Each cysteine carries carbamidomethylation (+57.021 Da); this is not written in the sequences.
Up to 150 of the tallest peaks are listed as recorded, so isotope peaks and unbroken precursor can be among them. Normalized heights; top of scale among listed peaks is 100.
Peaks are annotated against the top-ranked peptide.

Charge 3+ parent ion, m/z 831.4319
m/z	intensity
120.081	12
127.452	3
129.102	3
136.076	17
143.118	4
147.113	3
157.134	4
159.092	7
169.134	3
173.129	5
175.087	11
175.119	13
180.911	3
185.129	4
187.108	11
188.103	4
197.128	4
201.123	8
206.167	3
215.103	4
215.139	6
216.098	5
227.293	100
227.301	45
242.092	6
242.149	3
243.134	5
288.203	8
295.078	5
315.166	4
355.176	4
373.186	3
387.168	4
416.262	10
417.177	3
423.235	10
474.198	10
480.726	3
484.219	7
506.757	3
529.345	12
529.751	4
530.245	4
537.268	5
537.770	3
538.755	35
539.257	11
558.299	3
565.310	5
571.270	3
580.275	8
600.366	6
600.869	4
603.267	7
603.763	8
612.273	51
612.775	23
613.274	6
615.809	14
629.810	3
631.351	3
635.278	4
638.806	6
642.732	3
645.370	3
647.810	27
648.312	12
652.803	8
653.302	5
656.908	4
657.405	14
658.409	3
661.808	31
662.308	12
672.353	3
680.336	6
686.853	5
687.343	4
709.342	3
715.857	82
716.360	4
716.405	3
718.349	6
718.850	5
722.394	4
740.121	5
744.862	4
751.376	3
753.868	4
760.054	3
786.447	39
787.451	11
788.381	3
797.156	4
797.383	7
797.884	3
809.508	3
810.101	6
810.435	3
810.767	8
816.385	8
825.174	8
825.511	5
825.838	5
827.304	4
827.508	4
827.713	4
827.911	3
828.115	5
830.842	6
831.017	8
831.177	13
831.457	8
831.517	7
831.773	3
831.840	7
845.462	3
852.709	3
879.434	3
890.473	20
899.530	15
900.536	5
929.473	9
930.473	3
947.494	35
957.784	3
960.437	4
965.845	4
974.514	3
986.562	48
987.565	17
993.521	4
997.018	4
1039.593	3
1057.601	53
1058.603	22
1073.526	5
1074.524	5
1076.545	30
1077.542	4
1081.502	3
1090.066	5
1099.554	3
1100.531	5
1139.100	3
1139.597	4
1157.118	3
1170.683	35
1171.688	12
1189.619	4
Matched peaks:
175.12,y1+
288.20,y2+
416.26,y3+
529.35,y4+
657.41,y5+
786.45,y6+
899.53,y7+
986.56,y8+
1057.60,y9+
1170.68,y10+
1139.10,y19++
1189.62,y20++
216.10,b2+
315.17,b3+
558.30,b5+
687.34,b6+
816.39,b7+
929.47,b8+
538.76,b9++
612.27,b10++
661.81,b11++
718.35,b12++
753.87,b13++
797.38,b14++
1039.59,y9-H2O+
529.75,b9-H2O++
530.25,b9-NH3++
603.27,b10-H2O++
603.76,b10-NH3++
652.80,b11-H2O++
709.34,b12-H2O++
744.86,b13-H2O++
788.38,b14-H2O++
188.10,a2+
810.10,p-CH4SO+++
157.13,internal LA-CO
173.13,internal TV-CO
185.13,internal LA
187.11,internal VS
201.12,internal TV
215.14,internal EL-CO
242.15,internal QL
243.13,internal EL
295.08,internal M[+15.9949]M[+15.9949]
539.26,b9++ M+1
612.78,b10++ M+1
613.27,b10++ M+2
653.30,b11-H2O++ M+1
658.41,y5+ M+1
662.31,b11++ M+1
718.85,b12++ M+1
787.45,y6+ M+1
797.88,b14++ M+1
810.44,p-CH4SO+++ M+1
810.77,p-CH4SO+++ M+2
900.54,y7+ M+1
930.47,b8+ M+1
987.57,y8+ M+1
1058.60,y9+ M+1
1139.60,y19++ M+1
1171.69,y10+ M+1
Candidates, best first:
1) NTVSREELM[+15.9949]M[+15.9949]VLASLEQLQIR | very high, 99%
Modified residues: oxidation on M9 and oxidation on M10
Molecular formula: C104H182N30O36S2
Theoretical neutral mass: 2491.2774 Da
Error: -1.4 ppm
Share of listed intensity explained: 47%
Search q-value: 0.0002
Protein match: Laminin subunit alpha-5 (LAMA5, O15230)
Residues: 1776-1796
Taxon: Homo sapiens
Neutral mass: 2491.274 Da
Order taken from the database: S4-R5

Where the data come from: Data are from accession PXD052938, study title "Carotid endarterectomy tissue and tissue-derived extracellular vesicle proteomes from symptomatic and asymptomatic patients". The sample was obtained from Homo sapiens. Digestion protease: trypsin. For these measurements the instrument was Orbitrap Exploris 480 and fragmentation was done by HCD.